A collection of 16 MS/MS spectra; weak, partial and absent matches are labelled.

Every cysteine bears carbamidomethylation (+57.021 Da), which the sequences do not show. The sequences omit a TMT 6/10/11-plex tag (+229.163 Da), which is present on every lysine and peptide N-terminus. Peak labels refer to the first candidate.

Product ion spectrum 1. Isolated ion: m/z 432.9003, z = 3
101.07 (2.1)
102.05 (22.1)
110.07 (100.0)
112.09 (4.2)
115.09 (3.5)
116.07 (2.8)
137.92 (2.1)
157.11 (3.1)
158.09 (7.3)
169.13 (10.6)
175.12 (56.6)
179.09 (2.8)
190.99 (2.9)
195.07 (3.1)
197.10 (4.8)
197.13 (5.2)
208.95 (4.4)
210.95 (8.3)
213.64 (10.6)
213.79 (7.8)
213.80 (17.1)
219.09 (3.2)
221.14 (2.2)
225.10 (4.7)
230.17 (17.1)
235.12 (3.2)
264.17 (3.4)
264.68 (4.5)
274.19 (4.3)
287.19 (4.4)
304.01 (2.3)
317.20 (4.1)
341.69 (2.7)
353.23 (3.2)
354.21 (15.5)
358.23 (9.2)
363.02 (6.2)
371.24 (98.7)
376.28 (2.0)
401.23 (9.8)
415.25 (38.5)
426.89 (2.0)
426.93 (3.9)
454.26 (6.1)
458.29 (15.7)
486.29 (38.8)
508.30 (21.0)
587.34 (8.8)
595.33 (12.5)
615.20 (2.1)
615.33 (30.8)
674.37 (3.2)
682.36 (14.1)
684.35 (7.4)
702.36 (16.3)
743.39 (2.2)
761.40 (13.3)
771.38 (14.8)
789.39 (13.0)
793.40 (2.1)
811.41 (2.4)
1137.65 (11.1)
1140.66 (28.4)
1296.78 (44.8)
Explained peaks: 175.12 y1, 274.19 y2, 371.24 y3, 508.30 y4, 595.33 y5, 682.36 y6, 341.69 y6^2, 811.41 y7, 287.19 b1, 358.23 b2, 415.25 b3, 486.29 b4, 615.33 b5, 702.36 b6, 789.39 b7, 157.11 y1-H2O, 158.09 y1-NH3, 353.23 y3-H2O, 354.21 y3-NH3, 793.40 y7-H2O, 684.35 b6-H2O, 771.38 b7-H2O, 458.29 a4, 587.34 a5, 674.37 a6, 761.40 a7, 426.89 prec-H2O^3, 169.13 internal-PV-CO, 197.10 internal-SH-CO, 197.13 internal-PV, 225.10 internal-SH, 235.12 internal-HP, 102.05 imm. E, 110.07 imm. H, 112.09 imm. R-NH3, 230.17 whole tag
Assignment: GAGAESSHPVR (firm)

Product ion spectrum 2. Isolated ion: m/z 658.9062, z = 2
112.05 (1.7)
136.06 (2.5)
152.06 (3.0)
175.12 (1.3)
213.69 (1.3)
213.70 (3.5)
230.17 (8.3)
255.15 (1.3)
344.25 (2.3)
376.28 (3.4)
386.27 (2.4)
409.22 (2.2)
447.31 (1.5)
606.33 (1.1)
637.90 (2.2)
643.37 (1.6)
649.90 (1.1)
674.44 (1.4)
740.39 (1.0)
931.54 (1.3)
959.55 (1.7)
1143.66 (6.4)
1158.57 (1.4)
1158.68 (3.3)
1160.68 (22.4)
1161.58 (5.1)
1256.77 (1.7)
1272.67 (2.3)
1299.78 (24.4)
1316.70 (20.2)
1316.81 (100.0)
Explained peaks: 376.28 y1, 447.31 y2, 674.44 y4, 931.54 y6, 386.27 b1, 643.37 b3, 740.39 b4-NH3, 649.90 prec-H2O^2, 1316.81 prec, 230.17 whole tag
Assignment: RQENIAK (good)

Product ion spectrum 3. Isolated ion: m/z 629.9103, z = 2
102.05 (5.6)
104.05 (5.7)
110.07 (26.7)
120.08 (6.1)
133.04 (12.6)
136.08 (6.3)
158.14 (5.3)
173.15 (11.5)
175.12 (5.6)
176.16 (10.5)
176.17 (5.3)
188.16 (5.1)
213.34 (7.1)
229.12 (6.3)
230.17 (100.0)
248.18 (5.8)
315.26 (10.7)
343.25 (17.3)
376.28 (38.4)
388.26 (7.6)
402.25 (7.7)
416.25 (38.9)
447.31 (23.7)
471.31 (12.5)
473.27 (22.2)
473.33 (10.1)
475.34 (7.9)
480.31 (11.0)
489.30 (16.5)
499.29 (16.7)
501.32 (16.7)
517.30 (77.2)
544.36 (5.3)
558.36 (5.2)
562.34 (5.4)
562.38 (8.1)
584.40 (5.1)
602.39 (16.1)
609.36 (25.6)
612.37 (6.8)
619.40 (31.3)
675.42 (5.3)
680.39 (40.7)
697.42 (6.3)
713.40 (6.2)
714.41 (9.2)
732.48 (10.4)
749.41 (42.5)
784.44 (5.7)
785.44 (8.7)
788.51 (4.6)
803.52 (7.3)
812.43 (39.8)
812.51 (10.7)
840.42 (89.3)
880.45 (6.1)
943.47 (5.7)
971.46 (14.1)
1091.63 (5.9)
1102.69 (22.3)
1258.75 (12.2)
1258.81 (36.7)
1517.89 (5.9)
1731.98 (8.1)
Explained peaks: 376.28 y1, 447.31 y2, 562.34 y3, 675.42 y4, 788.51 y5, 343.25 b1, 471.31 b2, 584.40 b3, 812.51 b5, 315.26 a1, 1258.81 prec, 230.17 whole tag
Assignment: LQLLDAK (good)

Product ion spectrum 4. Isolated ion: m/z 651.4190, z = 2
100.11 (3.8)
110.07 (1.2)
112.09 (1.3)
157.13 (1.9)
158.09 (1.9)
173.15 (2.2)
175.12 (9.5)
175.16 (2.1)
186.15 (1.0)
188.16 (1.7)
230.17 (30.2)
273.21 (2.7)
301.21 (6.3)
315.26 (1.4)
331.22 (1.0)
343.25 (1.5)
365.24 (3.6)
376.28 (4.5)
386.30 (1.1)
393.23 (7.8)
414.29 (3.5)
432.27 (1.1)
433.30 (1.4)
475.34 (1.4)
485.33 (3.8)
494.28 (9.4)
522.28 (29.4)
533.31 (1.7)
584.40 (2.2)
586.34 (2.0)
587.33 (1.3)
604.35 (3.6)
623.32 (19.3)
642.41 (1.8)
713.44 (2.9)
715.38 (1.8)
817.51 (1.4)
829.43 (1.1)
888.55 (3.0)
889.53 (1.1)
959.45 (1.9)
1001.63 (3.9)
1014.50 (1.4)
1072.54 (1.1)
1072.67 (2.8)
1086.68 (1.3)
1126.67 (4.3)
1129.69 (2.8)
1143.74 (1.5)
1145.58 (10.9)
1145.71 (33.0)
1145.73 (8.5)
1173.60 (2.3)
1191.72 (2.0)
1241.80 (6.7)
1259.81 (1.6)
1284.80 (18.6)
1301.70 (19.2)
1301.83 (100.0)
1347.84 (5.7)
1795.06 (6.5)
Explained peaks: 175.12 y1, 817.51 y5, 888.55 y6, 1001.63 y7, 301.21 b1, 414.29 b2, 485.33 b3, 584.40 b4, 713.44 b5, 158.09 y1-NH3, 273.21 a1, 386.30 a2, 642.41 prec-H2O^2, 1301.83 prec, 112.09 imm. R-NH3, 230.17 whole tag
Assignment: ALAVEGKR (good)

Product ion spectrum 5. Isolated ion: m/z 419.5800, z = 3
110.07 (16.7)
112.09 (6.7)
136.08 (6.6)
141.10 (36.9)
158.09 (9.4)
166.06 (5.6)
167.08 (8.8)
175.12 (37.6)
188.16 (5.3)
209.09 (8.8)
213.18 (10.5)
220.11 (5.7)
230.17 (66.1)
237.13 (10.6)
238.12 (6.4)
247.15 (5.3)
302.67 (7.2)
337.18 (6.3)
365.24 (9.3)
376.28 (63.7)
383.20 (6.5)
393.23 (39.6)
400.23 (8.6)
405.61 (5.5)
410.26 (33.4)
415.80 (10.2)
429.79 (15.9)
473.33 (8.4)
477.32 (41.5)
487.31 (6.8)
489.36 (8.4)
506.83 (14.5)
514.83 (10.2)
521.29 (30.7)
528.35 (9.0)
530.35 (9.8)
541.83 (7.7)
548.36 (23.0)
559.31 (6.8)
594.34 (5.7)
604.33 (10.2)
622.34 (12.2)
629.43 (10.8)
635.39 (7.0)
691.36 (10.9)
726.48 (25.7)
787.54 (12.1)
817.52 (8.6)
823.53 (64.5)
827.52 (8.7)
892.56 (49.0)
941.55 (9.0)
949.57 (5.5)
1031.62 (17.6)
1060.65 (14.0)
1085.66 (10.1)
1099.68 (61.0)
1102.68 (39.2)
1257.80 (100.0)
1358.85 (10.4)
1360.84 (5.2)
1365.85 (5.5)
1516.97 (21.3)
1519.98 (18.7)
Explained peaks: 376.28 y1, 477.32 y2, 548.36 y3, 635.39 y4, 393.23 b1, 521.29 b2, 622.34 b3, 530.35 y3-H2O, 604.33 b3-H2O, 691.36 b4-H2O, 365.24 a1, 594.34 a3, 136.08 imm. Y, 230.17 whole tag
Assignment: YQTSATK (firm)

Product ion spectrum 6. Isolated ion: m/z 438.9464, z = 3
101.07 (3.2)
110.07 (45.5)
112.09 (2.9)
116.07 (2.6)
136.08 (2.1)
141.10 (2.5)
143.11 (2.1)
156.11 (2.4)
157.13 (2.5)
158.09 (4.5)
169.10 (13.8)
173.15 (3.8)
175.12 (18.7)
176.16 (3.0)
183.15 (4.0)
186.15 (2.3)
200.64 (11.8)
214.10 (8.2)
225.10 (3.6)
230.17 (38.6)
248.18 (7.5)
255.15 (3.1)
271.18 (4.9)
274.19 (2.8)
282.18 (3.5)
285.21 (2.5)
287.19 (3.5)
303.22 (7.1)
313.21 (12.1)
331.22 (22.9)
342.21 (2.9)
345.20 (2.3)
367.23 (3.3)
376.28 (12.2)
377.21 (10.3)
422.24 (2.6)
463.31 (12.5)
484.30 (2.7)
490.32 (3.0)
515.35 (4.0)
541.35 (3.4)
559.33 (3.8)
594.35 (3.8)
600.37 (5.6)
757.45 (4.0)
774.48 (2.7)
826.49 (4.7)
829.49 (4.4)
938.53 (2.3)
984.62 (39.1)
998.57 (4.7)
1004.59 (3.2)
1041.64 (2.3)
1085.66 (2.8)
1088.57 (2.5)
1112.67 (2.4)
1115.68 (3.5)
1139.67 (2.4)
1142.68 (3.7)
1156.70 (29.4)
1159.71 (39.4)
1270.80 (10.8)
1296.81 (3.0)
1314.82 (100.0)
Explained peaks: 175.12 y1, 774.48 y5, 984.62 y7, 331.22 b1, 541.35 b3, 158.09 y1-NH3, 515.35 y2-NH3, 757.45 y5-NH3, 484.30 y7-NH3^2, 303.22 a1, 1314.82 prec, 101.07 imm. Q, 112.09 imm. R-NH3, 230.17 whole tag
Assignment: TPLGGQKR (good)

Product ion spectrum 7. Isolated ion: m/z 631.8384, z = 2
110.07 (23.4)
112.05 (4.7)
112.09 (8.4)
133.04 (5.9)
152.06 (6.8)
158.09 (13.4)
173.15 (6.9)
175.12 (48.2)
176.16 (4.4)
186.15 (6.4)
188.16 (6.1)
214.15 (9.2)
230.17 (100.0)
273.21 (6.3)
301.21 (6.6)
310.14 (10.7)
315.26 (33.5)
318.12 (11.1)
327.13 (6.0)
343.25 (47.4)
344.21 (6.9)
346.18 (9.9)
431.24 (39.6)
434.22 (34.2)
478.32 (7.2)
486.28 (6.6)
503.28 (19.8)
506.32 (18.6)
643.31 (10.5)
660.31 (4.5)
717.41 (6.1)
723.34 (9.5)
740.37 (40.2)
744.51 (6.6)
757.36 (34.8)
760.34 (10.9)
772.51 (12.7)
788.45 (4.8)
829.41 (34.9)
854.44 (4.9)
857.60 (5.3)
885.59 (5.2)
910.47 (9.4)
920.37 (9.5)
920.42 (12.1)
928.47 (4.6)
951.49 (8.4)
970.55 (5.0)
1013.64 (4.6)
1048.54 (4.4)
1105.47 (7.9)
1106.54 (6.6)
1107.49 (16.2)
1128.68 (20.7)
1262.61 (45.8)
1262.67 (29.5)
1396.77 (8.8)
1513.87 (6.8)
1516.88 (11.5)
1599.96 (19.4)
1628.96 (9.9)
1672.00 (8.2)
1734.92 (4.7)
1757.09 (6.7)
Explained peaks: 175.12 y1, 346.18 y3, 660.31 y7, 757.36 y8, 920.42 y9, 343.25 b1, 506.32 b2, 717.41 b5, 788.45 b6, 158.09 y1-NH3, 315.26 a1, 478.32 a2, 1262.67 prec, 112.09 imm. R-NH3, 230.17 whole tag
Assignment: LYPGGAENGR (firm)

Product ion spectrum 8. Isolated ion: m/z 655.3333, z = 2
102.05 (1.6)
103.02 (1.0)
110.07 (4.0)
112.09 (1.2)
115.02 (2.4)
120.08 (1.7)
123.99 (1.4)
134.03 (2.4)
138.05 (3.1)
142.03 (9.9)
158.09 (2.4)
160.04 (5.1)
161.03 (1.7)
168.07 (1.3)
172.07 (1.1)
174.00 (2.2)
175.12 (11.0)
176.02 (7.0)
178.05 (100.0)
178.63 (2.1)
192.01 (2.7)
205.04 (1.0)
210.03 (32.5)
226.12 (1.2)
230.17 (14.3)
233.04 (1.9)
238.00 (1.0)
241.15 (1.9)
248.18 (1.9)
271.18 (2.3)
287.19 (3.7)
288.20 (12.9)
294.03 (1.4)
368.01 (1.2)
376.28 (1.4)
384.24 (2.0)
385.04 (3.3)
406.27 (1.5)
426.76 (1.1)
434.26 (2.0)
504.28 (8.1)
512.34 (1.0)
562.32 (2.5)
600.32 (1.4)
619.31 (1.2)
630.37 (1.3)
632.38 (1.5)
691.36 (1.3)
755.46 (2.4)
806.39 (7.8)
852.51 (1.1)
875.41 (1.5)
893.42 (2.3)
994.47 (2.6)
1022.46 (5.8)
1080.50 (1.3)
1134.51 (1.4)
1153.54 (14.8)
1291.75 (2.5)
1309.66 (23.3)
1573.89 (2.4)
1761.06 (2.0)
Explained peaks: 175.12 y1, 288.20 y2, 504.28 y4, 619.31 y5, 287.19 b1, 434.26 b2, 562.32 b3, 691.36 b4, 806.39 b5, 893.42 b6, 1022.46 b7, 158.09 y1-NH3, 271.18 y2-NH3, 875.41 b6-H2O, 406.27 a2, 994.47 a7, 1309.66 prec, 102.05 imm. E, 112.09 imm. R-NH3, 120.08 imm. F, 230.17 whole tag
Assignment: GFQEDSEIR (firm)

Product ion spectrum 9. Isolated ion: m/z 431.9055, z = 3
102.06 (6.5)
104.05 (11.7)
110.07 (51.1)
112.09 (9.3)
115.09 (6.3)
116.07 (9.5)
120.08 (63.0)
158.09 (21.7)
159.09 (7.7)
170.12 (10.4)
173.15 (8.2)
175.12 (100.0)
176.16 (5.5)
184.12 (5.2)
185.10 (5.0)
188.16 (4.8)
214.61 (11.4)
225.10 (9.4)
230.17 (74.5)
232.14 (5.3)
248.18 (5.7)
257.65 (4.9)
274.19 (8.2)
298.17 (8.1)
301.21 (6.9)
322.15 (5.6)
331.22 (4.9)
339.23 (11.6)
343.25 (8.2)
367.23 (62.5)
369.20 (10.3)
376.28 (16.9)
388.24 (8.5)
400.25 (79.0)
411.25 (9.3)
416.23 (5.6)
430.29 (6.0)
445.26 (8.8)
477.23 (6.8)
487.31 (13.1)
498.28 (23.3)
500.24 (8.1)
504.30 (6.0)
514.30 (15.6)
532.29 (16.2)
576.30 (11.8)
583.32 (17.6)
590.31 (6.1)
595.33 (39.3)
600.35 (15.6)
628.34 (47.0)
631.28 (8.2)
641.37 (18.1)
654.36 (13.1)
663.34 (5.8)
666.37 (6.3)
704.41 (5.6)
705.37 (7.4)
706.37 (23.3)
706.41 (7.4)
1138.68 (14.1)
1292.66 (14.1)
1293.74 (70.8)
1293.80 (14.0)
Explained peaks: 175.12 y1, 274.19 y2, 411.25 y3, 498.28 y4, 595.33 y5, 298.17 y5^2, 666.37 y6, 367.23 b1, 184.12 b1^2, 514.30 b2, 257.65 b2^2, 628.34 b3, 158.09 y1-NH3, 339.23 a1, 600.35 a3, 225.10 internal-SH, 322.15 internal-PSH, 110.07 imm. H, 112.09 imm. R-NH3, 120.08 imm. F, 230.17 whole tag
Assignment: HFNAPSHVR (firm)

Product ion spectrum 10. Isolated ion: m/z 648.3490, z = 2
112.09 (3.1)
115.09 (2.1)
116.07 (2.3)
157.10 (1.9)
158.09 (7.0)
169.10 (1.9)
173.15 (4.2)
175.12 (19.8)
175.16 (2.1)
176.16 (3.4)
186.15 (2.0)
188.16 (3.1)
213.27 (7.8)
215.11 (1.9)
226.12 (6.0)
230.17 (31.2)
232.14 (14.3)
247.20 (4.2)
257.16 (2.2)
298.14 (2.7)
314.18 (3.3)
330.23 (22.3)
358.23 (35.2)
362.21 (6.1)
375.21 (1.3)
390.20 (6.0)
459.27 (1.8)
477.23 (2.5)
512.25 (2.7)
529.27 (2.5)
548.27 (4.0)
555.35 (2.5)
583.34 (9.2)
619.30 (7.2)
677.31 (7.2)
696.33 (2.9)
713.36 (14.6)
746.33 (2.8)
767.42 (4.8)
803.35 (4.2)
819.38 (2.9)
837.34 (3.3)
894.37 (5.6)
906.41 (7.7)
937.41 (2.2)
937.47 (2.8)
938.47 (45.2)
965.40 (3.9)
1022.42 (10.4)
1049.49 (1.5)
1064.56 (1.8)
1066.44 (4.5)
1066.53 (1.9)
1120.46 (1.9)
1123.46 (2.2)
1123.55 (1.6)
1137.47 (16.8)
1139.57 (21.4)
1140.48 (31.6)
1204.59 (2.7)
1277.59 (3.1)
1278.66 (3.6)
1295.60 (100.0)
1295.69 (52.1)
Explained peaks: 175.12 y1, 232.14 y2, 529.27 y5, 713.36 y7, 938.47 y9, 358.23 b1, 583.34 b3, 767.42 b5, 1064.56 b8, 158.09 y1-NH3, 215.11 y2-NH3, 512.25 y5-NH3, 696.33 y7-NH3, 330.23 a1, 555.35 a3, 1295.69 prec, 298.14 internal-PAE, 112.09 imm. R-NH3, 230.17 whole tag
Assignment: QPQPSPAEGR (firm)

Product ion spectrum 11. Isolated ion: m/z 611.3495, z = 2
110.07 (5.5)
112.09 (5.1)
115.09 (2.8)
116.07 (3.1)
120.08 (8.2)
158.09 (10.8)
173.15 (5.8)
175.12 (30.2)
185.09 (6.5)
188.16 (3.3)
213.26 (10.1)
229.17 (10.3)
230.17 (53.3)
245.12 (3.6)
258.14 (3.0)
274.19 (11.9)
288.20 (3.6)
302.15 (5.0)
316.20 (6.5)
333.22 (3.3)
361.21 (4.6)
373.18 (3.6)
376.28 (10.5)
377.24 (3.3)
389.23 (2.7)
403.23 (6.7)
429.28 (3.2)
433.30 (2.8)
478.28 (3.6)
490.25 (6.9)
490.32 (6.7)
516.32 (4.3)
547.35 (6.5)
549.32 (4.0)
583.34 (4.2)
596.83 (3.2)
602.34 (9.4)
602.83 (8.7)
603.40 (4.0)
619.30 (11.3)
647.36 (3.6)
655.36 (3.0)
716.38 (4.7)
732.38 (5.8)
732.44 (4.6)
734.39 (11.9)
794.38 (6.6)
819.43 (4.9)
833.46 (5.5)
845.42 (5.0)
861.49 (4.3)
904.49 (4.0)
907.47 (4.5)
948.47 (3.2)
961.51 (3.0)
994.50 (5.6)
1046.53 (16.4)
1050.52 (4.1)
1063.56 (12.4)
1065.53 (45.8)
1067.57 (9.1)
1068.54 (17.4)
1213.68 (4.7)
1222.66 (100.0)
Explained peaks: 376.28 y1, 433.30 y2, 603.40 y4, 732.44 y5, 861.49 y6, 361.21 b1, 490.25 b2, 619.30 b3, 333.22 a1, 602.34 prec-H2O^2, 602.83 prec-NH3^2, 230.17 whole tag
Assignment: MEEAVGK (good)

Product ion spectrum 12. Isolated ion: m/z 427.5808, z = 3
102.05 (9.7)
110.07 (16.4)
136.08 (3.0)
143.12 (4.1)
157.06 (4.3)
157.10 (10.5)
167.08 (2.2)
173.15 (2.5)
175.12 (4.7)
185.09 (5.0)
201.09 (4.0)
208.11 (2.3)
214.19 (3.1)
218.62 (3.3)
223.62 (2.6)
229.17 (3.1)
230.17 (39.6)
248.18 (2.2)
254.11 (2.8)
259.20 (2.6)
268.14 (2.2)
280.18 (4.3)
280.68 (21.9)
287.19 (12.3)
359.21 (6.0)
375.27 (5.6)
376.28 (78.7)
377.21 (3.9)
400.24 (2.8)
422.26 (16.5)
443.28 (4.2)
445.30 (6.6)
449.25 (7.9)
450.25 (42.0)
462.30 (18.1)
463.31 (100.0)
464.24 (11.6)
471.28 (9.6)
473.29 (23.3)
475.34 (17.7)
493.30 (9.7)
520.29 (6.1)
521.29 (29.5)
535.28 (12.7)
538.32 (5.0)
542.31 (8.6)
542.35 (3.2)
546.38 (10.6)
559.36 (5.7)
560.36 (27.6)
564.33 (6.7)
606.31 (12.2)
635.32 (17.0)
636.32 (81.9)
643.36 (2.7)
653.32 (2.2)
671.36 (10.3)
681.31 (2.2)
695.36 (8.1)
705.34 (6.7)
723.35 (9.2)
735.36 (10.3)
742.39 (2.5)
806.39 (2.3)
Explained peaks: 376.28 y1, 475.34 y2, 546.38 y3, 377.21 b1, 464.24 b2, 535.28 b3, 606.31 b4, 735.36 b5, 806.39 b6, 400.24 b2-CH4SO, 471.28 b3-CH4SO, 542.31 b4-CH4SO, 671.36 b5-CH4SO, 742.39 b6-CH4SO, 102.05 imm. E, 230.17 whole tag
Assignment: M(+15.99)SAAEAVK (firm)

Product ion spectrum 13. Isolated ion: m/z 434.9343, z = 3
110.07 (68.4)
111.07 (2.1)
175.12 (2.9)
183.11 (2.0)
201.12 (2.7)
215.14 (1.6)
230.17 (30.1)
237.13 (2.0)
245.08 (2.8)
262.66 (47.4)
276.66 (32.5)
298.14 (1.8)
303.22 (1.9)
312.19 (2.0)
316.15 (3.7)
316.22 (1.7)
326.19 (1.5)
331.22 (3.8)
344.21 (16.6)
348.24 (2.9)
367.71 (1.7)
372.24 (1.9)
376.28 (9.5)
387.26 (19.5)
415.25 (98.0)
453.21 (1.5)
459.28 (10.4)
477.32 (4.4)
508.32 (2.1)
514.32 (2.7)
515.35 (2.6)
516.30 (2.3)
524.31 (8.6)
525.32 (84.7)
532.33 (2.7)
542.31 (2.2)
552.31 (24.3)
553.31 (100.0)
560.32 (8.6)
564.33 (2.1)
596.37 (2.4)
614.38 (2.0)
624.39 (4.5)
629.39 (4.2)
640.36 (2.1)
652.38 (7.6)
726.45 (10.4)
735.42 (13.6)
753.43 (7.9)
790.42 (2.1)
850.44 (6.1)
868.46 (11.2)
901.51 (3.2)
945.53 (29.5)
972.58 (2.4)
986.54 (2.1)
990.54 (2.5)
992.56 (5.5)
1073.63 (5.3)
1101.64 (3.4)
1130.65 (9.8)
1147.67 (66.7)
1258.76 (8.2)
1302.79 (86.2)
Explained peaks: 376.28 y1, 372.24 y4^2, 972.58 y6, 331.22 b1, 459.28 b2, 560.32 b3, 515.35 y2-NH3, 629.39 y3-NH3, 726.45 y4-NH3, 542.31 b3-H2O, 303.22 a1, 532.33 a3, 1302.79 prec, 230.17 whole tag
Assignment: TQTPNRK (good)

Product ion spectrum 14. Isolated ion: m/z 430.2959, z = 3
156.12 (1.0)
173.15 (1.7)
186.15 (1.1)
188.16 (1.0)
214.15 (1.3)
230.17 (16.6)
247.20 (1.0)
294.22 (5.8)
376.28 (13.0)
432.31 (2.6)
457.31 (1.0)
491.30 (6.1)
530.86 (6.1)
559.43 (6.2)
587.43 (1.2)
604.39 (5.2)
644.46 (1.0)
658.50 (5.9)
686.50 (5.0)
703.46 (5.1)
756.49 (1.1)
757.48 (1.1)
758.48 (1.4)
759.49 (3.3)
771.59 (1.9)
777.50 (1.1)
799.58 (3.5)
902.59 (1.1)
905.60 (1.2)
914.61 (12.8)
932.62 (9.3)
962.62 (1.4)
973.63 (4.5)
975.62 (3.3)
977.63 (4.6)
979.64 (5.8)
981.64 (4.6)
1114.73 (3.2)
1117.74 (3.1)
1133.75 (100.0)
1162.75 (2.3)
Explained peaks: 587.43 b1, 294.22 b1^2, 686.50 b2, 799.58 b3, 559.43 a1, 658.50 a2, 771.59 a3, 230.17 whole tag
Assignment: KVLTTIR (fair)

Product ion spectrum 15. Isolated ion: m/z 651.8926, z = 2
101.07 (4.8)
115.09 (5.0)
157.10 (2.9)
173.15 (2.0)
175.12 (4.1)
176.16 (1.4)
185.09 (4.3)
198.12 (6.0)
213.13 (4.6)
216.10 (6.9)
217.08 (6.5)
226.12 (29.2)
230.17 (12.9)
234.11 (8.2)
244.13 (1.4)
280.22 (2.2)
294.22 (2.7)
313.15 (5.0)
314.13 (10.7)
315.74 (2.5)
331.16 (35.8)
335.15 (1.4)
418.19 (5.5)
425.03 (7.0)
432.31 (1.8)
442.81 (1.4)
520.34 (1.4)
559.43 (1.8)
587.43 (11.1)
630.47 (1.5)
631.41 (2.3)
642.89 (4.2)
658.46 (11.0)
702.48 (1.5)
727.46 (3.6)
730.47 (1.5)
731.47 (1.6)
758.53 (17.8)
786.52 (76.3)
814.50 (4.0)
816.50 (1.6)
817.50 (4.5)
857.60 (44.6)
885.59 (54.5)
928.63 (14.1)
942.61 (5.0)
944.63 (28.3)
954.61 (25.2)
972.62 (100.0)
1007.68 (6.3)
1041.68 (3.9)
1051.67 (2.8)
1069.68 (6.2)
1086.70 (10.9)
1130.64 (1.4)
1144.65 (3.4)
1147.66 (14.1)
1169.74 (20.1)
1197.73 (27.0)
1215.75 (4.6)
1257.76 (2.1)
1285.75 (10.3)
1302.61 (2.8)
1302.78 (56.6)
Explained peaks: 234.11 y2, 331.16 y3, 418.19 y4, 587.43 b1, 658.46 b2, 786.52 b3, 885.59 b4, 972.62 b5, 1069.68 b6, 1197.73 b7, 216.10 y2-H2O, 217.08 y2-NH3, 313.15 y3-H2O, 314.13 y3-NH3, 954.61 b5-H2O, 1051.67 b6-H2O, 559.43 a1, 630.47 a2, 758.53 a3, 857.60 a4, 944.63 a5, 1041.68 a6, 1169.74 a7, 642.89 prec-H2O^2, 1302.78 prec, 157.10 internal-SP-CO, 185.09 internal-SP, 198.12 internal-PQ-CO, 226.12 internal-PQ, 101.07 imm. Q, 230.17 whole tag
Assignment: KAQVSPQS (firm)

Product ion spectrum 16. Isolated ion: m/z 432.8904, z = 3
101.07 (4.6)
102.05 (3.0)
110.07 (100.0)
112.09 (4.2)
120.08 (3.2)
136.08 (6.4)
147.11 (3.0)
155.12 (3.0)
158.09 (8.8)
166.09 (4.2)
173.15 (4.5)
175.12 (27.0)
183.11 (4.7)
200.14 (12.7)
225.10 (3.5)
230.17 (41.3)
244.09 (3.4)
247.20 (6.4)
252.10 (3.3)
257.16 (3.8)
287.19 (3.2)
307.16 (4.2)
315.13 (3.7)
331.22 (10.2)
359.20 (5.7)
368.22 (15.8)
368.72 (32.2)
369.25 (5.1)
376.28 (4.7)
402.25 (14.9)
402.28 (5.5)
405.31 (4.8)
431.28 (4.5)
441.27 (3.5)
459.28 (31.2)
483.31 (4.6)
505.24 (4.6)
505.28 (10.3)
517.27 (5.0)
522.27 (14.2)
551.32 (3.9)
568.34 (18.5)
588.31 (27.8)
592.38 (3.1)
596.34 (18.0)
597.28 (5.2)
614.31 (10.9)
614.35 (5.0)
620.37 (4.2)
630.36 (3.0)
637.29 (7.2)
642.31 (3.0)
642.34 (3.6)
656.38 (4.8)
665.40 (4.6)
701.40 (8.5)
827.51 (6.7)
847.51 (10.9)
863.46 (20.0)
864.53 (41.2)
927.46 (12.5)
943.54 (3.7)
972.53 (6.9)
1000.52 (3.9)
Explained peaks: 175.12 y1, 225.10 y3^2, 331.22 b1, 459.28 b2, 588.31 b3, 701.40 b4, 158.09 y1-NH3, 441.27 b2-H2O, 431.28 a2, 101.07 imm. Q, 102.05 imm. E, 112.09 imm. R-NH3, 120.08 imm. F, 230.17 whole tag
Assignment: TQEIFNCR (good)

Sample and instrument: Species of origin: Homo sapiens. Proteolytic enzyme: trypsin. The instrument used was Q Exactive HF-X. The software merged each recognised isotope cluster into one peak at charge 1.